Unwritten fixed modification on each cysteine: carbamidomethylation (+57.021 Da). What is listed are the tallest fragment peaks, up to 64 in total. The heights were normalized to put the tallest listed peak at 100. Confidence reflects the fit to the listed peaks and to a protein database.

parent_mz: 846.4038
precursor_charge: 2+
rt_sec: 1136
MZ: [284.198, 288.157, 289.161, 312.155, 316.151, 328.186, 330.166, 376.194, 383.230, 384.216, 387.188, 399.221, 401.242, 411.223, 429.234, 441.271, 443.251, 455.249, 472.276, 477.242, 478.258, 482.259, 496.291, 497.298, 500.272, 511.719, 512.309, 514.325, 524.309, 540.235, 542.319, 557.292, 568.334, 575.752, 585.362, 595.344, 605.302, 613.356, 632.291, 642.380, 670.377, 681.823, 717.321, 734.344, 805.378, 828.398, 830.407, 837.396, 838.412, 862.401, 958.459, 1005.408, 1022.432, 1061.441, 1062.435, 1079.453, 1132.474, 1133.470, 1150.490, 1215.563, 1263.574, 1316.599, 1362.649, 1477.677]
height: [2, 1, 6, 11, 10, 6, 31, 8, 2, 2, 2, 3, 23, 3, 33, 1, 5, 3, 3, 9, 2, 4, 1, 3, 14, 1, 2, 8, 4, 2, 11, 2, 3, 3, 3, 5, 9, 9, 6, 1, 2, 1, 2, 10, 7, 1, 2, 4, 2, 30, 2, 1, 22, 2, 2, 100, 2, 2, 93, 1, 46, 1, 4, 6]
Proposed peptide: LTDVLAGCGAEQTSGGR, probability 0.99
Molecular formula: C67H114N22O27S
Calculated monoisotopic mass: 1690.7944 Da
Protein: UDP-N-acetylmuramoyl-L-alanyl-D-glutamate--2,6-diaminopimelate ligase (murE, Q1D0S5)
Residues: 3-19
Species: Myxococcus xanthus
Neutral mass: 1690.793 Da
Residues whose order the peaks leave open: L1-T2, G15-R17
Peaks accounted for: {"289.161": "y3", "376.194": "y4", "477.242": "y5", "605.302": "y6", "734.344": "y7", "805.378": "y8", "862.401": "y9", "1022.432": "y10", "511.719": "y10²⁺", "1079.453": "y11", "540.235": "y11²⁺", "1150.490": "y12", "575.752": "y12²⁺", "1263.574": "y13", "632.291": "y13²⁺", "1362.649": "y14", "681.823": "y14²⁺", "1477.677": "y15", "330.166": "b3", "429.234": "b4", "542.319": "b5", "613.356": "b6", "670.377": "b7", "830.407": "b8", "958.459": "b10", "1215.563": "b12", "717.321": "y7-NH3", "1005.408": "y10-NH3", "1061.441": "y11-H2O", "1062.435": "y11-NH3", "1132.474": "y12-H2O", "1133.470": "y12-NH3", "312.155": "b3-H2O", "411.223": "b4-H2O", "524.309": "b5-H2O", "595.344": "b6-H2O", "401.242": "a4", "514.325": "a5", "585.362": "a6", "642.380": "a7", "837.396": "precursor-H2O²⁺", "284.198": "internal VLA", "316.151": "internal TDV", "328.186": "internal DVL", "399.221": "internal DVLA"}

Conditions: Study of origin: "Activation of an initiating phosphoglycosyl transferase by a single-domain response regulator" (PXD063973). The sample was obtained from Myxococcus xanthus DK 1622. The sample: strain: DK1622 background; material: cells. Digestion was done with trypsin. Spectra from Orbitrap Exploris 480, fragmentation method HCD.